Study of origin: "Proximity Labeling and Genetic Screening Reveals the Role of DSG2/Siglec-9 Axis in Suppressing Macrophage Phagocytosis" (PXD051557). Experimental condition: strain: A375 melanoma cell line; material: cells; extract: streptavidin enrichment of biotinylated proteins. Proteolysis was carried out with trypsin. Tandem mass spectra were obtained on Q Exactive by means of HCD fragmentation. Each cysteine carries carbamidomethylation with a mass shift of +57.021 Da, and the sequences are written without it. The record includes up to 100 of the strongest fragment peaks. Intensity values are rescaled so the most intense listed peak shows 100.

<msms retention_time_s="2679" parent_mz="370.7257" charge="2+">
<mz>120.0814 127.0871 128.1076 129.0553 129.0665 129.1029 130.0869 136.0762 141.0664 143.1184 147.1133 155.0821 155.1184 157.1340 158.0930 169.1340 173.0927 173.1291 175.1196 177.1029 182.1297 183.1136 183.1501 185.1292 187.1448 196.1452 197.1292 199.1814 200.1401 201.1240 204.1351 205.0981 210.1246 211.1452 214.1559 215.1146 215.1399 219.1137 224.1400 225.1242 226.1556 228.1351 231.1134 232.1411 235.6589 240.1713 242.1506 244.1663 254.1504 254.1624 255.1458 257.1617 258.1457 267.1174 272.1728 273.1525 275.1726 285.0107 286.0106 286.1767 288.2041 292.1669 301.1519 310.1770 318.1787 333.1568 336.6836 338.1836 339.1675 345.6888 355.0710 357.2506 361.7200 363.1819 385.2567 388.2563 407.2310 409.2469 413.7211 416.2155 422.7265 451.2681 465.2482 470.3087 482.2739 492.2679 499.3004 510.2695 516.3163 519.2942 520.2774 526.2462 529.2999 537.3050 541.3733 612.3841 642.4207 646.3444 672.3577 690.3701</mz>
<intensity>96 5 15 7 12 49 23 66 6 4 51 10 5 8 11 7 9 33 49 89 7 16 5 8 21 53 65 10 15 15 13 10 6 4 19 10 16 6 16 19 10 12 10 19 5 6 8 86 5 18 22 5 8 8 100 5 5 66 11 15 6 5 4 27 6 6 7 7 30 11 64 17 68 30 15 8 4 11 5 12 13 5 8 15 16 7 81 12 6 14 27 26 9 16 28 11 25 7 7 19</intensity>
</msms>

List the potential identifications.
GALGGLPR (90%)

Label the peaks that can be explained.
175.1196 → y1
272.1728 → y2
385.2567 → y3
499.3004 → y5
612.3841 → y6
129.0665 → b2
242.1506 → b3
158.0930 → y1-NH3
254.1624 → y2-H2O
255.1458 → y2-NH3
482.2739 → y5-NH3
224.1400 → b3-H2O
338.1836 → b5-H2O
451.2681 → b6-H2O
214.1559 → a3
361.7200 → p-H2O 2+
228.1351 → LGG internal